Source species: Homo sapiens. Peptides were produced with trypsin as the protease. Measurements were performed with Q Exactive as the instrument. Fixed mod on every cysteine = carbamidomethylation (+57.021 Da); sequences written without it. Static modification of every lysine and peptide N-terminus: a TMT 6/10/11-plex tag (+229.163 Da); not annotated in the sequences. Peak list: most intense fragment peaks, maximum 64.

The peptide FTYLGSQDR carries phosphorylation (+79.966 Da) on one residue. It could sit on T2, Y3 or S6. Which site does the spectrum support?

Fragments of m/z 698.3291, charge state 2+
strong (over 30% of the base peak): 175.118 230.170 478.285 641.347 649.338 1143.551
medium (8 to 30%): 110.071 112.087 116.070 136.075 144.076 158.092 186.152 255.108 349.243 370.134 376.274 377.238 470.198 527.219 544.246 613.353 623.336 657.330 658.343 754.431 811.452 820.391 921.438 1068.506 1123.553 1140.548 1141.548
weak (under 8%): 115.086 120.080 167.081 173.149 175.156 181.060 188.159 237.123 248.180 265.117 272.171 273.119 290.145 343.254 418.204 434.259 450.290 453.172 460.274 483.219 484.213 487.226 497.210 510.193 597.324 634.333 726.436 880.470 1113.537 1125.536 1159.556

The modified site is S6, giving FTYLGS[Phospho]QDR. ion(s): b3 at 641.347, b4 at 754.431 and b5 at 811.452 | fits: S6 | does not fit: Y3. Ion(s) b2 at 478.285, b3 at 641.347 and b4 at 754.431: match for S6, no match for T2.

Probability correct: 0.99
Assignments: 112.087 = immonium R-NH3 | 120.080 = immonium F | 136.075 = immonium Y | 158.092 = y1-NH3 | 175.118 = y1 | 230.170 = whole tag | 237.123 = internal-TY-CO | 265.117 = internal-TY | 273.119 = y2-NH3 | 290.145 = y2 | 349.243 = a1 | 377.238 = b1 | 418.204 = y3 | 450.290 = a2 | 460.274 = b2-H2O | 478.285 = b2 | 487.226 = y4-H3PO4 | 544.246 = y5-H3PO4 | 613.353 = a3 | 623.336 = b3-H2O | 641.347 = b3 | 649.338 = precursor-H3PO4++ | 657.330 = y6-H3PO4 | 726.436 = a4 | 754.431 = b4 | 811.452 = b5 | 820.391 = y7-H3PO4 | 880.470 = b6-H3PO4 | 921.438 = y8-H3PO4 | 1123.553 = b8-H3PO4